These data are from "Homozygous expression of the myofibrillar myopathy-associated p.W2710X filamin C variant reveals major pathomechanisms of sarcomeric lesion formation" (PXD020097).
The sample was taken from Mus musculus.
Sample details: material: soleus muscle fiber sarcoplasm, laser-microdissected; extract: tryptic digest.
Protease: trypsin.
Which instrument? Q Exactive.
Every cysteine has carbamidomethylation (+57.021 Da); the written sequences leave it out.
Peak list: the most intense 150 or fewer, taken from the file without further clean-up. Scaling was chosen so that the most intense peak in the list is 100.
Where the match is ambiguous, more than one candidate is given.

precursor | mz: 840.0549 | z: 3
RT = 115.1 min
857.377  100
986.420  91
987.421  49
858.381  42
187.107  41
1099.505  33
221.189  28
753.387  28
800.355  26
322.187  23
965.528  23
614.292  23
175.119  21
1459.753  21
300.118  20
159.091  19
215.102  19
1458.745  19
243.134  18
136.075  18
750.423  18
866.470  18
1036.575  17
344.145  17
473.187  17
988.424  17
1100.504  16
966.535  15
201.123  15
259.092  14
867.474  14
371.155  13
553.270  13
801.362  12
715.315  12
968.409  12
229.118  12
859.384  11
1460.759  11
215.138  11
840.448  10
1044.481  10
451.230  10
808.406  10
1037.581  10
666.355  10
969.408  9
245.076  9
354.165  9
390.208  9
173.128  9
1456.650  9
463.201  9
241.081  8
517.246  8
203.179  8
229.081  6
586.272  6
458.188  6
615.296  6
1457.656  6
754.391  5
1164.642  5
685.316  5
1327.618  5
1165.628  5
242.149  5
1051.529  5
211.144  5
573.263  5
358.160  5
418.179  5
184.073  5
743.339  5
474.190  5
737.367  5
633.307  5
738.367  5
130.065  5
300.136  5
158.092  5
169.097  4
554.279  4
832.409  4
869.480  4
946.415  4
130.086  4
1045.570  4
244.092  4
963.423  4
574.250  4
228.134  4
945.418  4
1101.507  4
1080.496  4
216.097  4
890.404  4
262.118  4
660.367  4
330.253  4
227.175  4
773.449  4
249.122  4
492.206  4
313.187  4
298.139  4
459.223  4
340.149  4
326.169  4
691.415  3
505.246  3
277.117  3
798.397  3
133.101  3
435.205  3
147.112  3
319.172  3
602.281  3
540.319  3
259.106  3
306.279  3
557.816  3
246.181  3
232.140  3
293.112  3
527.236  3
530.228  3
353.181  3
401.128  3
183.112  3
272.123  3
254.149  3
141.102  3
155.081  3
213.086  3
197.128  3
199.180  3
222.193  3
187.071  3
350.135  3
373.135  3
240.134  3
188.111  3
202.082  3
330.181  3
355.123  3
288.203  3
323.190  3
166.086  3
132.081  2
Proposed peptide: DVEELEFTVEDLIEGGEYEFR, probability 0.99
Molecular formula: C112H164N24O42
Calculated monoisotopic mass: 2517.1435 Da
Intensity explained: 57%
Backbone bonds with an ion: 17 of 20
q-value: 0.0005
Protein match: Titin (Ttn, A2ASS6)
Protein positions: 17859-17879
Neutral mass: 2517.143 Da
Order taken from the database: D1-V2, F7-T8, D11-L12
Annotated peaks:
175.12	y1
322.19	y2
451.23	y3
614.29	y4
743.34	y5
800.36	y6
857.38	y7
986.42	y8
1099.51	y9
1327.62	y11
1456.65	y12
215.10	b2
344.15	b3
473.19	b4
586.27	b5
715.32	b6
963.42	b8
158.09	y1-17
968.41	y8-18
945.42	b8-18
1044.48	b9-18
187.11	a2
173.13	internal TV-28
183.11	internal TV-18
187.07	internal EG
199.18	internal LI-28
201.12	internal TV
215.14	internal EL-28
227.18	internal LI
229.12	internal VE
241.08	internal EE-18
243.13	internal EL
244.09	internal EGG
245.08	internal ED
249.12	internal FT
259.09	internal EE
259.11	internal EF-18
277.12	internal EF
293.11	internal EY
340.15	internal VEE-18
350.14	internal GEY
358.16	internal VEE
373.14	internal EGGE
136.08	Imm-Y
188.11	a2+i
323.19	y2+i
474.19	b4+i
615.30	y4+i
801.36	y6+i
858.38	y7+i
859.38	y7+2i
946.42	b8-18+i
969.41	y8-18+i
987.42	y8+i
988.42	y8+2i
1100.50	y9+i
1101.51	y9+2i
1457.66	y12+i